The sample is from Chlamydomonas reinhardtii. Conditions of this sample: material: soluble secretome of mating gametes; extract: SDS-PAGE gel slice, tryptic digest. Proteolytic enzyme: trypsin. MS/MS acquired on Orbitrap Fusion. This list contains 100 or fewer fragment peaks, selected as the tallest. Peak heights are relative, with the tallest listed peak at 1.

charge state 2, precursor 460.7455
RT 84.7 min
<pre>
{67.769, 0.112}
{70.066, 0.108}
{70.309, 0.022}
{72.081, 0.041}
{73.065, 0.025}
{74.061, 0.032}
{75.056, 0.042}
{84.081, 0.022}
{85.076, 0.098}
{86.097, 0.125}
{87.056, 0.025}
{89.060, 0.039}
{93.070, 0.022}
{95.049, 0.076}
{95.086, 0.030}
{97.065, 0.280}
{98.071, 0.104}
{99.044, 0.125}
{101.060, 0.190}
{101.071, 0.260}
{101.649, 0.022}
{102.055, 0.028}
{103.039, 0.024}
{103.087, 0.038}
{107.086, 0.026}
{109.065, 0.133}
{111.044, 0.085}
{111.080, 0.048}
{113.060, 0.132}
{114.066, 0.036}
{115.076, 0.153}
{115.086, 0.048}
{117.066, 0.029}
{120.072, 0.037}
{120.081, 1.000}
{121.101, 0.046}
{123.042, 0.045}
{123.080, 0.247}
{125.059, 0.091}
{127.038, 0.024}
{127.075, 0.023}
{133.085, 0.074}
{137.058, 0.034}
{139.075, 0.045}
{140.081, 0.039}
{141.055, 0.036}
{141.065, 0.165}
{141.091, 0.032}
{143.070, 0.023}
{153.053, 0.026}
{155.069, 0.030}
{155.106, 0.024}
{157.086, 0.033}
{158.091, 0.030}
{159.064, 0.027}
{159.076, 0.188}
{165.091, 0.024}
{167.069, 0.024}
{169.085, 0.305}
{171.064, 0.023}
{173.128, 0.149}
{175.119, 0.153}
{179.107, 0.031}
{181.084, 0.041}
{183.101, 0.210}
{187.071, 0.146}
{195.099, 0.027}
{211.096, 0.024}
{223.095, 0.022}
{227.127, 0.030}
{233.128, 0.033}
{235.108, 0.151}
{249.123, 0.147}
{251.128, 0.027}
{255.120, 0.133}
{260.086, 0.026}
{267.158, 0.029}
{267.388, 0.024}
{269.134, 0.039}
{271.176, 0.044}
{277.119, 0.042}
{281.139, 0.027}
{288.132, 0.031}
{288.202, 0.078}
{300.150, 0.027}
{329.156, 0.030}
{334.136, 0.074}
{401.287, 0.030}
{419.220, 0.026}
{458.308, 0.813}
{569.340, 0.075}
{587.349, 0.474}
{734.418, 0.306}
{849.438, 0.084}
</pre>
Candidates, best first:
1) ADFEGILR: 99%
Modified residues: none | Chemical formula: C41H65N11O13 | Monoisotopic mass: 919.4763 Da | Share of listed intensity explained: 43% | Backbone bonds with an ion: 7 of 7 | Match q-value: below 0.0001 | Source protein: pyruvate, phosphate dikinase (CHLRE_17g734548v5, A0A2K3CR97) | Organism: Chlamydomonas reinhardtii | Measured neutral mass: 919.476 Da | Order taken from the database: none
Fragment ions: 120.081: Imm-F, 458.308: y4, 587.349: y5, 734.418: y6, 159.076: a2, 175.119: y1, 249.123: int FE-CO, 187.071: b2, 86.097: Imm-L/I, 849.438: y7, 288.202: y2, 569.340: y5-H2O, 334.136: b3, 271.176: y2-NH3, 277.119: int FE, 401.287: y3, 158.091: y1-NH3, 102.055: Imm-E